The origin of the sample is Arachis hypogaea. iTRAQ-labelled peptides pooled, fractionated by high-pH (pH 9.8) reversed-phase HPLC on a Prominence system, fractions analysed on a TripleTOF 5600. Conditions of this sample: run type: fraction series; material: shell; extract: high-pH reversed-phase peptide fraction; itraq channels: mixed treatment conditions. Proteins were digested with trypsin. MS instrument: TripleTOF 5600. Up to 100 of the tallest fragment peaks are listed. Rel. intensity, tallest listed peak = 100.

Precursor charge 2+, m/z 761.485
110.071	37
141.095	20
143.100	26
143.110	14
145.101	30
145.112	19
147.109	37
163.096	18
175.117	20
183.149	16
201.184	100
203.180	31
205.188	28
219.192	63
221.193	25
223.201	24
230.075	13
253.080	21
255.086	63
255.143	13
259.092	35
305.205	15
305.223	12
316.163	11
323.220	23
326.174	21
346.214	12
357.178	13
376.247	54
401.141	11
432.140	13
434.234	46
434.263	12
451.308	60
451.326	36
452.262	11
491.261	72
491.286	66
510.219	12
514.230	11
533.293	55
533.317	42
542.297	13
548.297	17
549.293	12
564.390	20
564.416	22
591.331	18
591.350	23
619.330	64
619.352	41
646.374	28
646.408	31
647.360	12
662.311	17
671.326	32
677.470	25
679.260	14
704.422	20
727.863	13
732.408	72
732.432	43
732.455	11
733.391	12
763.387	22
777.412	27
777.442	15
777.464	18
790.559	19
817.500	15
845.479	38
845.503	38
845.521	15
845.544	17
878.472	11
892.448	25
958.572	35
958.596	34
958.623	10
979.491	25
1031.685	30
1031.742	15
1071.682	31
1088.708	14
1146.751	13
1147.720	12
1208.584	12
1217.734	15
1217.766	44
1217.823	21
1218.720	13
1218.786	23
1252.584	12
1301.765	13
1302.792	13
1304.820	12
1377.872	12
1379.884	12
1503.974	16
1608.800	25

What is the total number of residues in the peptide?
Residue count: 9.

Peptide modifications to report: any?
Yes, it bears an iTRAQ 8-plex tag on the N-terminus and an iTRAQ 8-plex tag on K9.

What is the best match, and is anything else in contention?
(+304.21)-ADGALLLLK(+304.21), 99%

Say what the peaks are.
451.326 y1, 790.559 y4, 1146.751 y8, 376.247 b1, 491.286 b2, 548.297 b3, 619.330 b4, 732.408 b5, 845.503 b6, 958.596 b7, 1071.682 b8, 704.422 a5

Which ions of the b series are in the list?
b1, b2, b3, b4, b5, b6, b7 and b8.